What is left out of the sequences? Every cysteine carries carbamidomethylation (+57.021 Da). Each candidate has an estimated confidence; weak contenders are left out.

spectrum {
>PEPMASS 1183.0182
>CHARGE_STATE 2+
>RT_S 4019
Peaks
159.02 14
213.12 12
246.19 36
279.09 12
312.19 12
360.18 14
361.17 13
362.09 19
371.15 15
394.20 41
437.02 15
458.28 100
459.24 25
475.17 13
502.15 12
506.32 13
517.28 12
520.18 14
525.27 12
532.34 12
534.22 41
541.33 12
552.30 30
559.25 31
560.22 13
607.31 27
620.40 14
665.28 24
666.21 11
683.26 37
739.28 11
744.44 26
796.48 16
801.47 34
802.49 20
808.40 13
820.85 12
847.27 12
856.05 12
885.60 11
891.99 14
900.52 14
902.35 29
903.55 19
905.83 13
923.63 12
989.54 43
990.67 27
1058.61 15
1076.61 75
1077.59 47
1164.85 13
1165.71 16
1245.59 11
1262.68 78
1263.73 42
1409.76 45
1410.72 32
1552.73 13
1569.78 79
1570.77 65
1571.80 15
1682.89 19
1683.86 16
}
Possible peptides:
- SAYDDMICFWSSTGGQTPDVK (confidence 0.99)
Molecular formula: C102H149N25O36S2
Intensity explained: 67%
Bonds covered: 12 of 20
Protein match: Choline dehydrogenase, putative (Tb10.70.7840, Q38CJ1)
Measured neutral mass: 2364.022 Da
Residues whose order the peaks leave open: S1-D5, S12-T13, G15-Q16, P18-D19, V20-K21
Matched peaks:
m/z 246.19: y2
m/z 458.28: y4
m/z 559.25: y5
m/z 744.44: y7
m/z 801.47: y8
m/z 989.54: y10
m/z 1076.61: y11
m/z 1262.68: y12
m/z 1409.76: y13
m/z 1569.78: y14
m/z 1682.89: y15
m/z 552.30: b5
m/z 683.26: b6
m/z 796.48: b7
m/z 541.33: y5-H2O
m/z 1058.61: y11-H2O
m/z 1245.59: y12-NH3
m/z 1552.73: y14-NH3
m/z 534.22: b5-H2O
m/z 665.28: b6-H2O
m/z 459.24: y4 isotope
m/z 560.22: y5 isotope
m/z 666.21: b6-H2O isotope
m/z 802.49: y8 isotope
m/z 990.67: y10 isotope
m/z 1077.59: y11 isotope
m/z 1263.73: y12 isotope
m/z 1410.72: y13 isotope
m/z 1570.77: y14 isotope
m/z 1683.86: y15 isotope

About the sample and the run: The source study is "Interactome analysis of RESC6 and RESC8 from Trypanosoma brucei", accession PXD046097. The sample is from Trypanosoma brucei. Sample details: strain: procyclic form 29-13; material: mitochondrial extract; extract: streptavidin pulldown of biotinylated proteins; genotype: RESC8-TurboID, RESC14 RNAi. Proteolysis was carried out with trypsin. Acquisition details: instrument Orbitrap Fusion Lumos, fragmentation HCD. Low-resolution MS/MS; allow 0.5 m/z on fragment masses.